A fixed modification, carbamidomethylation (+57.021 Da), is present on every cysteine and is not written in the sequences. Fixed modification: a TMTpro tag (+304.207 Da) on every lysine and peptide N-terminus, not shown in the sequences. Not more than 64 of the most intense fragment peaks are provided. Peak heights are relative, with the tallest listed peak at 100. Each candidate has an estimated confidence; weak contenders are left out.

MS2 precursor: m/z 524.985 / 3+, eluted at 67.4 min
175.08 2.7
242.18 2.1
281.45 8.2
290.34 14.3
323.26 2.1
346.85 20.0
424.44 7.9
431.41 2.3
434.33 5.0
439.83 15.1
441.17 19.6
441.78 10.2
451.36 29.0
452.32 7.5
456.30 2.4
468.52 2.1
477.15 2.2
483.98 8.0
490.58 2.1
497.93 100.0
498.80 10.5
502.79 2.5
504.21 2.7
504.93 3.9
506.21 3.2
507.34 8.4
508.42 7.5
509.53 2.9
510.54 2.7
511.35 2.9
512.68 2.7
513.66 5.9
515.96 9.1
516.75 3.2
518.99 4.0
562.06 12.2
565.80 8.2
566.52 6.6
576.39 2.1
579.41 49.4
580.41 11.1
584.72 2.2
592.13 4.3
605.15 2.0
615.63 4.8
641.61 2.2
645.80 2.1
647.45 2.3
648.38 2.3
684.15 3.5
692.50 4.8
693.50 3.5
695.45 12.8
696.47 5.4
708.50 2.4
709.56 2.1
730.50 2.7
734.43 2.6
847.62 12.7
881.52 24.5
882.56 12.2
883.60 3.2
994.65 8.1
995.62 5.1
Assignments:
- 290.34: y2++
- 346.85: y3++
- 434.33: y1-NH3
- 439.83: y4++
- 441.17: b4++
- 451.36: y1
- 452.32: y1 isotope
- 497.93: b5++
- 562.06: b6++
- 579.41: y2
- 580.41: y2 isotope
- 692.50: y3
- 695.45: b3
- 696.47: b3 isotope
- 881.52: b4
- 882.56: b4 isotope
- 994.65: b5
- 995.62: b5 isotope
Suggested sequence: NLYWIQK
Posterior probability: 0.80
Close rivals: ARSFDLQK, 0.10
Different peptides fit this precursor.
Measured neutral mass: 1571.933 Da

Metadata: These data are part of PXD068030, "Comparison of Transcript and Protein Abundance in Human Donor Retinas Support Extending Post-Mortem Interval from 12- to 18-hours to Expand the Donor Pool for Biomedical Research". The sample was obtained from Homo sapiens. Sample conditions: material: retina (macular punch inferior to fovea); mixed in multiplex: post-mortem interval 12 h and 18 h, 7 donors; fraction: high pH fraction 40% acetonitrile. Proteins were subjected to digestion with trypsin. Note that the data were acquired on Orbitrap Eclipse with CID fragmentation. Expect fragment mass errors of up to 0.5 m/z.